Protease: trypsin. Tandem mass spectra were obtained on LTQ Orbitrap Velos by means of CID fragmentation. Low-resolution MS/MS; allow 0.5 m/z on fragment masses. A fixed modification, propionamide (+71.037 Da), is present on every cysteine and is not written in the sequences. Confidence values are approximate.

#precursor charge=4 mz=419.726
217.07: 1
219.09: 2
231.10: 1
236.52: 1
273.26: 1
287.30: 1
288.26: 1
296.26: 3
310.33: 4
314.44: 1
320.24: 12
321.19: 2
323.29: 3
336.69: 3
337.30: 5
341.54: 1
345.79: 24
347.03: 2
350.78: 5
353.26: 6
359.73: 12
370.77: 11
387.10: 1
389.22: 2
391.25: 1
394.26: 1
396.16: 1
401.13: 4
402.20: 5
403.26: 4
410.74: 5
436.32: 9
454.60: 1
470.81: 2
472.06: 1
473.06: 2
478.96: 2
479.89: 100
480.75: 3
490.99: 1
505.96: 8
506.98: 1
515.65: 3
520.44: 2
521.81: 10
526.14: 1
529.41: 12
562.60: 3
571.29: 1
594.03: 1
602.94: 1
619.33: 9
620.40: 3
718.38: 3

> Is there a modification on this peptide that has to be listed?
No reportable modification.

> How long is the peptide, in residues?
14 residues in total.

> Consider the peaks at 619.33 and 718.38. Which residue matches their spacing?
Difference 99.05, in line with valine (V) (residue mass 99.07).

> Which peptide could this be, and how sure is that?
1) IKTEFVSMVSHELR 99%

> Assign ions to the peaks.
- 479.89: y8^2+
- 359.73: b6^2+
- 529.41: y9^2+
- 320.24: y8^3+
- 370.77: y6^2+
- 521.81: y13^3+
- 436.32: y7^2+
- 619.33: b5
- 310.33: b5^2+
- 620.40: b5 isotope
- 718.38: b6

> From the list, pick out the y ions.
y6, y7, y8, y9 and y13.